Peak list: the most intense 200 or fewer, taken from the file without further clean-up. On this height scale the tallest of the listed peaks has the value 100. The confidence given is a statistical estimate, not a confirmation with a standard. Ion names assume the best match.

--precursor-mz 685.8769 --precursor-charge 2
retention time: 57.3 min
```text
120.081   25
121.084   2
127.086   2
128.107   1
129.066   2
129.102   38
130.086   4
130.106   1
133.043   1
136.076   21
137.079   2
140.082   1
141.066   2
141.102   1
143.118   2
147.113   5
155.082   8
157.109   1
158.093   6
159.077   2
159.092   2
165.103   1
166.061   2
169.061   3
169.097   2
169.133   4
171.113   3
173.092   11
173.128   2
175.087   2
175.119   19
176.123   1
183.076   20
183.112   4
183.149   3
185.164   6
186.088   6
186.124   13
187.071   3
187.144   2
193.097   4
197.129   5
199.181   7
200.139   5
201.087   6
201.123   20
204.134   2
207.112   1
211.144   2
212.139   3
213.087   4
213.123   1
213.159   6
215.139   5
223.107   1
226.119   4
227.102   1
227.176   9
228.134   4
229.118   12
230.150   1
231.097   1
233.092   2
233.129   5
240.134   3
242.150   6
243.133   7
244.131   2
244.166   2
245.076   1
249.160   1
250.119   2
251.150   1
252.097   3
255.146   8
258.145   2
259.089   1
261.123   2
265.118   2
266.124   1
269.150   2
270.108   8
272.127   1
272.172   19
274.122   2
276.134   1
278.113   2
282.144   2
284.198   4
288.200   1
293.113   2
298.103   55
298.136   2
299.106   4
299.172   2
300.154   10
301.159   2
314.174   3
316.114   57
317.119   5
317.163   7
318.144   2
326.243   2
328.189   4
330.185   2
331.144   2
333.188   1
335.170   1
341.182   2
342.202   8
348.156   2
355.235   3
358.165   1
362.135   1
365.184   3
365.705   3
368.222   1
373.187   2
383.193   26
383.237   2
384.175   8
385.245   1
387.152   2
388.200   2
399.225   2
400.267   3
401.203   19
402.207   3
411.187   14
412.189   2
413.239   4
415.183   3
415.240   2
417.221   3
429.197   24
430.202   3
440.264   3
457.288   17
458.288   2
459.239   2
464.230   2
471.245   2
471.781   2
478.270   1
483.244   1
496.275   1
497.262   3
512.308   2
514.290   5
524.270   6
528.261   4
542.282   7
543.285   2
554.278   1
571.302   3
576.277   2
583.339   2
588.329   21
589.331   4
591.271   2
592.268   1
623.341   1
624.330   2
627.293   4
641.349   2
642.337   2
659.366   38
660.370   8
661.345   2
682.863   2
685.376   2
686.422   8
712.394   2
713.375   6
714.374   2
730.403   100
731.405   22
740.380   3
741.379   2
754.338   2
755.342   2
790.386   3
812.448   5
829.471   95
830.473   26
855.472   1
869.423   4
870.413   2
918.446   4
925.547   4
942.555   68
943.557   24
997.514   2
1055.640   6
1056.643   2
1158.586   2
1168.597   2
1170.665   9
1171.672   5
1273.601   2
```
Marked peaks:
| m/z | ion |
|---|---|
| 730.403 | y7 |
| 829.471 | y8 |
| 942.555 | y9 |
| 316.114 | b3 |
| 298.103 | b3-H2O |
| 659.366 | y6 |
| 830.473 | y8 iso1 |
| 429.197 | b4 |
| 943.557 | y9 iso1 |
| 731.405 | y7 iso1 |
| 588.329 | y5 |
| 201.123 | DI-CO internal |
| 183.076 | b2-H2O |
| 401.203 | a4 |
| 175.119 | y1 |
| 272.172 | y2 |
| 457.288 | y4 |
| 411.187 | b4-H2O |
| 186.124 | GK internal |
| 229.118 | DI internal |
| 173.092 | a2 |
| 300.154 | ADI internal |
| 1170.665 | y11 |
| 227.176 | IL internal |
| 660.370 | y6 iso1 |
| 342.202 | DIL internal |
| 255.146 | y2-NH3 |
| 542.282 | b5 |
| 199.181 | IL-CO internal |
| 317.163 | MGK internal |
| 201.087 | b2 |
| 1055.640 | y10 |
| 242.150 | VAA internal |
| 713.375 | y7-NH3 |
| 524.270 | b5-H2O |
| 213.159 | LV internal |
| 185.164 | LV-CO internal |
| 158.093 | y1-NH3 |
| 1171.672 | y11 iso1 |
| 812.448 | y8-NH3 |
| 514.290 | a5 |
| 317.119 | b3 iso1 |
| 299.106 | b3-H2O iso1 |
| 413.239 | ADIL internal |
| 284.198 | LVA internal |
| 589.331 | y5 iso1 |
| 400.267 | y3 |
| 171.113 | VA internal |
| 187.071 | AD internal |
| 365.705 | y7²⁺ |
| 402.207 | a4 iso1 |
| 571.302 | y5-NH3 |
| 430.202 | b4 iso1 |
| 355.235 | LVAA internal |
| 440.264 | y4-NH3 |
| 642.337 | y6-NH3 |
| 1056.643 | y10 iso1 |
| 458.288 | y4 iso1 |
| 712.394 | b7 |
| 331.144 | AAMG internal |
| 412.189 | b4-H2O iso1 |
| 415.240 | y8²⁺ |
| 143.118 | VA-CO internal |
| 641.349 | b6 |
| 383.237 | y3-NH3 |
| 159.077 | AD-CO internal |
| 543.285 | b5 iso1 |
| 326.243 | ILV internal |
| 330.185 | y6²⁺ |
| 471.781 | y9²⁺ |
| 274.122 | AAM internal |
| 301.159 | ADI internal iso1 |
| 388.200 | AMGK internal |
| 714.374 | y7-NH3 iso1 |
| 623.341 | b6-H2O |
| 176.123 | y1 iso1 |
| 157.109 | y1-H2O |
Peptide call: EADILVAAMGKPR
Estimated probability: 99%
Also possible: -
Formula: C59H103N17O18S
Monoisotopic mass: 1369.7388 Da
Explained intensity: 70%
Bond coverage: 11 of 12
From protein: Bifunctional protein FolD (folD, Q73RS2)
Location: 203-215
Organism: Treponema denticola
Observed mass: 1369.739 Da
Residues the ladder does not order: E1-A2

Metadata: The biological material was derived from Treponema denticola ATCC 35405. The peptides come from proteins digested with trypsin. Tandem mass spectra were obtained on Q Exactive.